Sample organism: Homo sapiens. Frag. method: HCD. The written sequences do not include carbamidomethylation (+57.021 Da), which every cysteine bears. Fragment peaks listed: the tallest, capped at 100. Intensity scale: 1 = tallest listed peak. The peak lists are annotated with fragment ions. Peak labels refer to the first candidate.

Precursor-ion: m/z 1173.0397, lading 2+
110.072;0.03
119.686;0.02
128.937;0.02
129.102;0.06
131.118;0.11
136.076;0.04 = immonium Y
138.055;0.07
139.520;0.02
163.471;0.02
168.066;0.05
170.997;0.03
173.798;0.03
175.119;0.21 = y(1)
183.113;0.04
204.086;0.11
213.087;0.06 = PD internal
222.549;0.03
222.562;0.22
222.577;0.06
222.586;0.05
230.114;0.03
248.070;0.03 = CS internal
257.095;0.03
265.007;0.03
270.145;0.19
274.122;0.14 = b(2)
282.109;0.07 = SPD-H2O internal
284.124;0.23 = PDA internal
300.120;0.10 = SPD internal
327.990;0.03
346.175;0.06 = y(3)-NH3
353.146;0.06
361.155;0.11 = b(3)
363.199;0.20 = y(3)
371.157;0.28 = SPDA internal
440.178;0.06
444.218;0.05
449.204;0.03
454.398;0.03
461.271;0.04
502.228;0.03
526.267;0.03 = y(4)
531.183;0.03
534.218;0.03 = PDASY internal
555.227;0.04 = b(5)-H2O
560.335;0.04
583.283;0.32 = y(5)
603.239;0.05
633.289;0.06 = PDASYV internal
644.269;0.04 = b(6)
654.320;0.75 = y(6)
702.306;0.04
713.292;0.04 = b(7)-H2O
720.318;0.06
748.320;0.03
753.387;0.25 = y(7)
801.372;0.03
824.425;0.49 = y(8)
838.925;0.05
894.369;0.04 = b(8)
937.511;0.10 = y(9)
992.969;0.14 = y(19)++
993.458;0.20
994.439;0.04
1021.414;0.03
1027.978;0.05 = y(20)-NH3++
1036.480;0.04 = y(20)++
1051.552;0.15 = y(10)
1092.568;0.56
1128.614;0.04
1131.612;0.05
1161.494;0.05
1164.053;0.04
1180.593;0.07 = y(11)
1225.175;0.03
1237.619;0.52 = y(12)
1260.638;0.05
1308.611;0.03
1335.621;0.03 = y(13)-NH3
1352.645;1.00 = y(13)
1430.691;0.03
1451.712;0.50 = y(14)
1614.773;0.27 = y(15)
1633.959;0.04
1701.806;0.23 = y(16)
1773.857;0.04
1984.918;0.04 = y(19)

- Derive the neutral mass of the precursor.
  2344.065 Da, calculated as (m/z − 1.00728) × 2.

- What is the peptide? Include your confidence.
  1) LCSPDASYVN(+0.98)GENIAVAGYSTR: 99%

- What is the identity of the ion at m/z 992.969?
  Identity of m/z 992.969: y(19)++ - the last 19 residues (PDASYVNGENIAVAGYSTR), charge 2+.

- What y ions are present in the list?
  y1, y3, y4, y5, y6, y7, y8, y9, y10, y11, y12, y13, y14, y15, y16, y19 and y20.

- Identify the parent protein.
  Dehydrogenase/reductase SDR family member 2, mitochondrial (DHRS2, Q13268), residues 258 to 279.

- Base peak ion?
  The signal at m/z 1352.645 corresponds to y(13), namely the last 13 residues (NGENIAVAGYSTR), charge 1+.